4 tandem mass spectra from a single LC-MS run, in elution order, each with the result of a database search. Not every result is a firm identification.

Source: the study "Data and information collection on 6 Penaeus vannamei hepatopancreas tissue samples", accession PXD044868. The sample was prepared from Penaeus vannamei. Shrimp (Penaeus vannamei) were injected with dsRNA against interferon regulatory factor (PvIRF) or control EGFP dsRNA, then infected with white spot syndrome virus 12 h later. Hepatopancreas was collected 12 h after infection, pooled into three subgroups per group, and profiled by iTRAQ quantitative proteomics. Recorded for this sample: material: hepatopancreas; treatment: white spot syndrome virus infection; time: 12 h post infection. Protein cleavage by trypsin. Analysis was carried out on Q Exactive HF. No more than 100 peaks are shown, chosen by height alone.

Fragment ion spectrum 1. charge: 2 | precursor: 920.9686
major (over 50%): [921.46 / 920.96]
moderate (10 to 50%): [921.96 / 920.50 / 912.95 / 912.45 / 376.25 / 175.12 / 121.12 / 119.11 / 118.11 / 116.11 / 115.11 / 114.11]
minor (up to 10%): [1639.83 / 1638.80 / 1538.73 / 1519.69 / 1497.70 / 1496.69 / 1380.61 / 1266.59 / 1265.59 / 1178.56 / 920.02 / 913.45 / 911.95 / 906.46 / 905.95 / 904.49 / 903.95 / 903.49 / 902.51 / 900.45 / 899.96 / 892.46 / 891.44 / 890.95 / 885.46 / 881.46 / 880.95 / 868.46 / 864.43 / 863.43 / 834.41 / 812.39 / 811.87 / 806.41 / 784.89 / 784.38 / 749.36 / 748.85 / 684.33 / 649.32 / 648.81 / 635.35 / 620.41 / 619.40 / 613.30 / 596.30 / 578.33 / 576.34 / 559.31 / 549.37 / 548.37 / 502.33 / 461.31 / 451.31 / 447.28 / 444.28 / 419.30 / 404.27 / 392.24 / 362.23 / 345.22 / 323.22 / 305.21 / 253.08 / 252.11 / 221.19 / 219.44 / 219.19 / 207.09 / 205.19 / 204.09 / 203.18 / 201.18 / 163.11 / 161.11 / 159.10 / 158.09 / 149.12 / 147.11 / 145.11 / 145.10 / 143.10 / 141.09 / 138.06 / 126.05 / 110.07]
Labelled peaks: 175.12 y1 +R, 345.22 y3 +AV, 1178.56 y11, 1265.59 y12 +S, 1380.61 y13 +D, 461.31 b1 +(+304.21)-R, 576.34 b2 +D, 613.30 b8 2+, 648.81 b9 2+ +A, 684.33 b10 2+ +A, 1496.69 b11 +E, 748.85 b11 2+, 784.38 b12 2+ +A, 158.09 y1-NH3, 559.31 b2-NH3, 911.95 prec-H2O 2+, 912.45 prec-NH3 2+, 920.96 prec 2+, 114.11 reporter ion, 115.11 reporter ion, 116.11 reporter ion, 118.11 reporter ion, 119.11 reporter ion, 121.12 reporter ion, 912.95 prec-NH3 2+ 13C, 913.45 prec-NH3 2+ 13C2, 1266.59 y12 13C, 1497.70 b11 13C
Potential peptides:
* (+304.21)-RDSPSGFC(+71.04)AAEAVR (medium)

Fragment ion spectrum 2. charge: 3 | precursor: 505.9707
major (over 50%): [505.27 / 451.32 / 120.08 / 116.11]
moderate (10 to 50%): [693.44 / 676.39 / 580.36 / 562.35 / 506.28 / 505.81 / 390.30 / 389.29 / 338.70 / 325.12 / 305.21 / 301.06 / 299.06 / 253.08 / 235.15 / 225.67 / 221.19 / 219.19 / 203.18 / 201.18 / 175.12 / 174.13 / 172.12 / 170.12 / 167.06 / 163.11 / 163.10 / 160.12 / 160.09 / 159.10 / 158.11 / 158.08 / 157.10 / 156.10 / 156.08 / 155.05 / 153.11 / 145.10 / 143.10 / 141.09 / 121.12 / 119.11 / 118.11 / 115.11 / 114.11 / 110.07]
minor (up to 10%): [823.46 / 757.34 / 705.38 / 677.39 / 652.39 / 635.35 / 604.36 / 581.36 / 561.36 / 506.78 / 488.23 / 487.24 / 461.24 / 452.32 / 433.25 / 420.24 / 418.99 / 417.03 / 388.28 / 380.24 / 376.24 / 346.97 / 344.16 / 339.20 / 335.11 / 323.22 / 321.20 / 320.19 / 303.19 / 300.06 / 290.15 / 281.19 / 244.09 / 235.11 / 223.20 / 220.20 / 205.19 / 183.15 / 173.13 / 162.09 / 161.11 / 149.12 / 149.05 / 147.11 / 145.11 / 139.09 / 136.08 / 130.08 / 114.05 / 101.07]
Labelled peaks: 451.32 y1 +K(+304.21), 580.36 y2 +E, 693.44 y3 +L, 561.36 b2 +K(+304.21)Q, 281.19 b2 2+, 676.39 b3 +D, 338.70 b3 2+, 823.46 b4 +F, 562.35 y2-H2O, 101.07 immonium Q, 305.21 tag ion, 114.11 reporter ion, 115.11 reporter ion, 116.11 reporter ion, 118.11 reporter ion, 119.11 reporter ion, 121.12 reporter ion, 339.20 b3 2+ 13C, 452.32 y1 13C, 581.36 y2 13C, 677.39 b3 13C
Potential peptides:
* K(+304.21)QDFLEK(+304.21) (very low)

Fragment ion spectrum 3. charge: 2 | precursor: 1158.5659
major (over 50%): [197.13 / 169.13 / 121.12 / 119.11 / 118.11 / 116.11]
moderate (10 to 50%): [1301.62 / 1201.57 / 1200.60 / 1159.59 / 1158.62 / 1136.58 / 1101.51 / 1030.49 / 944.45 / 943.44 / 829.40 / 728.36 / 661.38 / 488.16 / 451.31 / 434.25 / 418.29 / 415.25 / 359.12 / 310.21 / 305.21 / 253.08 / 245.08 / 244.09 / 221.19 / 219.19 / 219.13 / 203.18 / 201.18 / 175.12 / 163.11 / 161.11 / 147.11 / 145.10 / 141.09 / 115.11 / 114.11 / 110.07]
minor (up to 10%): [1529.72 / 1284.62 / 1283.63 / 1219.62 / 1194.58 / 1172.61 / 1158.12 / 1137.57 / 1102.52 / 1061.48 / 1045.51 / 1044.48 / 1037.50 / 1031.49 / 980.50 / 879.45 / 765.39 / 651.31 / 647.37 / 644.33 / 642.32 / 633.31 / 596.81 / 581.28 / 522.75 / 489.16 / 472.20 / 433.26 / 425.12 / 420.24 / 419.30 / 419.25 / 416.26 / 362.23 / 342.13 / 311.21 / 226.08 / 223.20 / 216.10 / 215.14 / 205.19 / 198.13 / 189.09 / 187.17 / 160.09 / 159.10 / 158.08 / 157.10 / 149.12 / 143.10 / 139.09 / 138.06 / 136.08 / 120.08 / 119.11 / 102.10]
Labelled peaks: 219.13 y2 +IS, 415.25 y4 +PV, 434.25 b1 +(+304.21)-E, 581.28 b2 +M(+15.99), 728.36 b3 +F, 829.40 b4 +T, 943.44 b5 +N, 1044.48 b6 +T, 1101.51 b7 +G, 1200.60 b8 +V, 1301.62 b9 +T, 879.45 b5-CH4SO, 1136.58 b8-CH4SO, 1283.63 b9-H2O, 305.21 tag ion, 114.11 reporter ion, 115.11 reporter ion, 116.11 reporter ion, 118.11 reporter ion, 119.11 reporter ion, 119.11 reporter ion, 121.12 reporter ion, 416.26 y4 13C, 944.45 b5 13C, 1102.52 b7 13C
Potential peptides:
* (+304.21)-EM(+15.99)FTNTGVTINEDEPVIS (high)

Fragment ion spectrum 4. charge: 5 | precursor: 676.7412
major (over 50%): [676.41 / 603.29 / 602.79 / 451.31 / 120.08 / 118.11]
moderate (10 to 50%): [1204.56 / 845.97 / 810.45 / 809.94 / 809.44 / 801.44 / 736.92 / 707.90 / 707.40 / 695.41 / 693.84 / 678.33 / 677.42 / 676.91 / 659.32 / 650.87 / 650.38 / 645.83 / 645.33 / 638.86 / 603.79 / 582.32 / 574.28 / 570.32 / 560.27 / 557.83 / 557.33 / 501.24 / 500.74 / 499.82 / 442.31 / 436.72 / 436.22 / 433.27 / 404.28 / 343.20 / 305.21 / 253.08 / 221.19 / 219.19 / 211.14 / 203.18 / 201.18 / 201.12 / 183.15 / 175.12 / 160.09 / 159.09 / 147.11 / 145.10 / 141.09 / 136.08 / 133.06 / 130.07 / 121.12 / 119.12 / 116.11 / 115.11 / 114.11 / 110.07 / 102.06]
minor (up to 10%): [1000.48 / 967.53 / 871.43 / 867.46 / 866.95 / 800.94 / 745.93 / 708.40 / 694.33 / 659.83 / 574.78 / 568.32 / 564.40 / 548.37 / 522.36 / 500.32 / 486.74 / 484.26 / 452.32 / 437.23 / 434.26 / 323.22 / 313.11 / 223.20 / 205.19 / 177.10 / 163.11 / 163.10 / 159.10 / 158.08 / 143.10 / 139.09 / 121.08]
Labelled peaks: 451.31 y1 +K(+304.21), 442.31 y2 2+ +K(+304.21), 499.82 y3 2+ +D, 557.33 y4 2+ +D, 650.38 y5 2+ +W, 707.40 y6 2+ +N, 809.44 y8 2+ +GF, 866.95 y9 2+ +D, 433.27 b1 +(+304.21)-Q, 570.32 b2 +H, 871.43 b4 +WD, 436.22 b4 2+, 1000.48 b5 +E, 500.74 b5 2+, 574.28 b6 2+ +F, 1204.56 b7 +G, 602.79 b7 2+, 659.32 b8 2+ +I, 800.94 y8-NH3 2+, 693.84 b9-H2O 2+, 694.33 b9-NH3 2+, 201.12 int(IS), 102.06 immonium E, 110.07 immonium H, 159.09 immonium W, 114.11 reporter ion, 115.11 reporter ion, 116.11 reporter ion, 118.11 reporter ion, 119.12 reporter ion, 121.12 reporter ion, 436.72 b4 2+ 13C, 437.23 b4 2+ 13C2, 452.32 y1 13C, 500.32 y3 2+ 13C, 501.24 b5 2+ 13C, 557.83 y4 2+ 13C, 574.78 b6 2+ 13C, 603.29 b7 2+ 13C, 603.79 b7 2+ 13C2, 650.87 y5 2+ 13C, 659.83 b8 2+ 13C, 707.90 y6 2+ 13C, 708.40 y6 2+ 13C2, 809.94 y8 2+ 13C, 867.46 y9 2+ 13C
Potential peptides:
* (+304.21)-QHWDEFGISN(+0.98)GADGFNWDDK(+304.21)K(+304.21) (medium)
* (+304.21)-QHWDEFGISNGADGFNWDDK(+304.21)K(+304.21) via the M+1 peak (very low)
A deamidated peptide is hard to tell from a heavier isotope of the unmodified one.